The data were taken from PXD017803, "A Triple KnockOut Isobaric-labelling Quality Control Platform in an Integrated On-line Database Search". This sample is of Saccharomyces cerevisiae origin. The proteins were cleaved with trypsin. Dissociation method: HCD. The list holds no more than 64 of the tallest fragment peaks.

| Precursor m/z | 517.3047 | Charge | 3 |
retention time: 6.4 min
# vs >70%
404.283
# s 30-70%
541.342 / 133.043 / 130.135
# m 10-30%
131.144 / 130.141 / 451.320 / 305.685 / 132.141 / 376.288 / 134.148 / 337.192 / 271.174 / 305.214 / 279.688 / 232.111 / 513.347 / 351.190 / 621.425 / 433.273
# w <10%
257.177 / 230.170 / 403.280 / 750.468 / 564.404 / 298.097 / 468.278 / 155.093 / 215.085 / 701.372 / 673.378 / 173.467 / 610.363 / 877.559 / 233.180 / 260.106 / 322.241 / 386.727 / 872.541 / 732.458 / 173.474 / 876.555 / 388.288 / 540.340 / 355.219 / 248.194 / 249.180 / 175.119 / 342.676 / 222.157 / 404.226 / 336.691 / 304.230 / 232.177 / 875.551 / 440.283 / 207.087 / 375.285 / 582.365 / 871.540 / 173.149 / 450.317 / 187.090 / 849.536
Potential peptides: {"[iTRAQ8plex]-VHC[Carbamidomethyl]VEGIK[iTRAQ8plex]": "99%"}
Chemical formula: C54[13C]14H116N18[15N]2O18S
Theoretical neutral mass: 1548.8908 Da
Precursor mass error: +1.0 ppm
Intensity explained: 56%
Backbone bonds with an ion: 7 of 7
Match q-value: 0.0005
Protein: Fumarate hydratase, mitochondrial (FUM1, P08417)
Residues: 410-417
Precursor neutral mass: 1548.892 Da
Order not shown by the fragments: none
Labelled peaks: 451.320 is y1 +K[iTRAQ8plex], 564.404 is y2 +I, 621.425 is y3 +G, 750.468 is y4 +E, 849.536 is y5 +V, 337.192 is y6+++ +C[Carbamidomethyl], 404.283 is b1 +[iTRAQ8plex]-V, 541.342 is b2 +H, 271.174 is b2++, 701.372 is b3 +C[Carbamidomethyl], 351.190 is b3++, 732.458 is y4-H2O, 376.288 is a1, 513.347 is a2, 673.378 is a3, 232.111 is internal-C[Carbamidomethyl]V-CO, 260.106 is internal-C[Carbamidomethyl]V, 298.097 is internal-HC[Carbamidomethyl], 133.043 is imm. C(cam), 305.214 is cleaved tag